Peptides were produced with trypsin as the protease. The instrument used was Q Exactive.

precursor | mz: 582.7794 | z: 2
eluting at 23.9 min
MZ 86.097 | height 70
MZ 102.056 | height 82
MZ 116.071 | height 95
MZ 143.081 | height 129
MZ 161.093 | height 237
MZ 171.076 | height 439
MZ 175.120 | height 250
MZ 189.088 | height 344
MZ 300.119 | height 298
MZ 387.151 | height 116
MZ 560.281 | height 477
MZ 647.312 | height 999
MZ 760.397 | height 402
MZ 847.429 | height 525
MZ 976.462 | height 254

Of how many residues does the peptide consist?
Residue count: 11.

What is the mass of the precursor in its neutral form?
1163.544 Da, which is the difference m/z − 1.00728 multiplied by 2.

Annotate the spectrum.
175.120 y1
560.281 y5
647.312 y6
760.397 y7
847.429 y8
189.088 b2
171.076 b2-H2O
300.119 b3-H2O
387.151 b4-H2O
161.093 a2
86.097 immonium L/I
102.056 immonium E

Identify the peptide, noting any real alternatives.
* STESLSGQAER | 0.99

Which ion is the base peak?
m/z 647.312: y6, the last 6 residues (SGQAER), charge 1+.